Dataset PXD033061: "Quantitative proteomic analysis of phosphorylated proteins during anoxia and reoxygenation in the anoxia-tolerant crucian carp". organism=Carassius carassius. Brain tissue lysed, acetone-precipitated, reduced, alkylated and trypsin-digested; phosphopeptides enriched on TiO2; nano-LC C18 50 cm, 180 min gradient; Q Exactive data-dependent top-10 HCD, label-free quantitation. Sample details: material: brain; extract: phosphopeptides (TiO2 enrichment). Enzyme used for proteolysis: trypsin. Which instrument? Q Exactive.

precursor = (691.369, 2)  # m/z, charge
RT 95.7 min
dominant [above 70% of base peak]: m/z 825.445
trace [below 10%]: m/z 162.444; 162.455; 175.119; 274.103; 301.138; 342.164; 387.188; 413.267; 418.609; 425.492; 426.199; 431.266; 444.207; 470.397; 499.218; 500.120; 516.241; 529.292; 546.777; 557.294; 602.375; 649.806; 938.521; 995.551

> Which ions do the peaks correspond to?
mz,ion
825.445,y7
995.551,y9
444.207,b5
516.241,y4
274.103,b3
426.199,b5-H2O
557.294,b6
175.119,y1
499.218,y4-NH3
938.521,y8
387.188,b4

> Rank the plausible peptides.
TGDLGIPVIPEDR
Certainty: confident, 99%
Also possible: none in contention

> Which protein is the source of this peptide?
Branchpoint-bridging protein (sf1, A0A6P6KJ38, Carassius auratus), residues 139 to 151.